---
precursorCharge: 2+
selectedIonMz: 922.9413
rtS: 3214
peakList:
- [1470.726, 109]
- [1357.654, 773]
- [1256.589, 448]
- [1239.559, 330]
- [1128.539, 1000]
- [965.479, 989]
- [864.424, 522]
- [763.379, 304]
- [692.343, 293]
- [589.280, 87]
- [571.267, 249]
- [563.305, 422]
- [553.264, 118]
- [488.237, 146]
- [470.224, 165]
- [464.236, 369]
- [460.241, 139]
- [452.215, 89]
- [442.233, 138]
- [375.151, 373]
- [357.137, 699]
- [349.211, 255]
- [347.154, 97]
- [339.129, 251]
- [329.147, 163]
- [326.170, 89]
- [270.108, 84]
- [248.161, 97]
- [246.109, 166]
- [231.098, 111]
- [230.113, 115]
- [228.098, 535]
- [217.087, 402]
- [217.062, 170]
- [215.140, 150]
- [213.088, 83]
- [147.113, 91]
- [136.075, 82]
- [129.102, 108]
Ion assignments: {"y(1)-H2O": 129.102, "immonium Y": 136.075, "y(1)": 147.113, "internal TE-H2O": 213.088, "internal LT": 215.140, "b(3)-H2O": 228.098, "internal TQ": 230.113, "internal TE": 231.098, "b(3)": 246.109, "y(2)": 248.161, "a(4)": 347.154, "y(3)": 349.211, "b(4)-H2O": 357.137, "b(4)": 375.151, "a(5)": 460.241, "y(4)": 464.236, "b(5)-H2O": 470.224, "b(5)": 488.237, "y(5)": 563.305, "b(6)-H2O": 571.267, "b(6)": 589.280, "y(6)": 692.343, "y(7)": 763.379, "y(8)": 864.424, "y(9)": 965.479, "y(10)": 1128.539, "y(11)-NH3": 1239.559, "y(11)": 1256.589, "y(12)": 1357.654, "y(13)": 1470.726}
Candidates: {"SGTELTQYTTAEVDTTK": 0.99}
Formula: C77H125N19O33; Calculated mass: 1843.8687 Da; Mass error: -0.4 ppm; Matched intensity: 86%; Measured neutral mass: 1843.868 Da; Order not fixed by the main ion series: S1-T3

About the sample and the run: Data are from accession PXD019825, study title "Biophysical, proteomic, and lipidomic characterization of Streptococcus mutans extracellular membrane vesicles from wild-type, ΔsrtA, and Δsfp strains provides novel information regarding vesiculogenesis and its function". The sample was taken from Streptococcus mutans serotype C. The sample: material: cytoplasmic membrane; medium: Terleckyj defined medium; genotype: srtA deletion. Digestion of the proteins employed trypsin. Mass spectrometer used: Q Exactive HF.